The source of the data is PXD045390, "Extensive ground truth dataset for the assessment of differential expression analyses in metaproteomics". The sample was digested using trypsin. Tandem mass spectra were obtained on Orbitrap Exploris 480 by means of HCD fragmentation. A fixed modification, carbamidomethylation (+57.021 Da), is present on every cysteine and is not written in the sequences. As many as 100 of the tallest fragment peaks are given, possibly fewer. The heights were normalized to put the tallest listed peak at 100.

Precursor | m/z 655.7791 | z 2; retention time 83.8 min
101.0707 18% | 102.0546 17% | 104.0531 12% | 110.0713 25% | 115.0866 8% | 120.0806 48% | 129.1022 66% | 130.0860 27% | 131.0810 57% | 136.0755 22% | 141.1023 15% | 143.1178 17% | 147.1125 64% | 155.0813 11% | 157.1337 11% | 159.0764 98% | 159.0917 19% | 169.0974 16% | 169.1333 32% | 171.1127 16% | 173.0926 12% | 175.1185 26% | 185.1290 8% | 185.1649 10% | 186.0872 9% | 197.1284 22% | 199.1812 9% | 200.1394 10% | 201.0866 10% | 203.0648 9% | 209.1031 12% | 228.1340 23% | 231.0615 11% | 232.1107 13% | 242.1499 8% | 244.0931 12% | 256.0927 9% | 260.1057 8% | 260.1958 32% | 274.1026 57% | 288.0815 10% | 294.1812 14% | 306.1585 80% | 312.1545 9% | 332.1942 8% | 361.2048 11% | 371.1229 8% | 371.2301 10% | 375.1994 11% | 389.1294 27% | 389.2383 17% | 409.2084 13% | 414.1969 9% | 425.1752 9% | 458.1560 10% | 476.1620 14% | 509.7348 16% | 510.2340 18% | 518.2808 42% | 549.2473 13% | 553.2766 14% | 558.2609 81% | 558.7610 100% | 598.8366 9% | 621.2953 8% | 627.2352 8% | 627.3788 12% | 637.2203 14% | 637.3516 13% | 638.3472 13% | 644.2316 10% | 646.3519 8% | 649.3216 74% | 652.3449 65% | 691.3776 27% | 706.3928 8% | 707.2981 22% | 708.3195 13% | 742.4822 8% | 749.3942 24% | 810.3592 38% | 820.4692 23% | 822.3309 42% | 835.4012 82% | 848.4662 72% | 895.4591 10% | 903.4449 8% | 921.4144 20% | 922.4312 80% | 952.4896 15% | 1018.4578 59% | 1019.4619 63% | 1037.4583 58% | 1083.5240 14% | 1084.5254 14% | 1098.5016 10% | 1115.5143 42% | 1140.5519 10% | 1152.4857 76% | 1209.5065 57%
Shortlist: {"TGDDSWMEEIK": "99%"}
PTMs: none | Molecular formula: C55H83N13O22S | Explained intensity: 40% | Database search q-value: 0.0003 | Neutral mass: 1309.544 Da | Stretches of unproven order: none
Explained peaks:
mz,ion
147.1125,y1
260.1958,y2
389.2383,y3
518.2808,y4
649.3216,y5
835.4012,y6
922.4312,y7
1037.4583,y8
1152.4857,y9
1209.5065,y10
159.0764,b2
274.1026,b3
389.1294,b4
476.1620,b5
129.1022,y1-H2O
130.0860,y1-NH3
371.2301,y3-H2O
256.0927,b3-H2O
371.1229,b4-H2O
644.2316,b6-H2O
131.0810,a2
288.0815,int(GDD)
102.0546,Imm-E
104.0531,Imm-M
159.0917,Imm-W
Likely co-fragmented peptide: VKGGYFPVPPVDSAQDMR (3+), giving y1 175.1185, y2 306.1585, y4 549.2473, b6 652.3449, b7 749.3942, b8 848.4662, y9 1018.4578, y10 1115.5143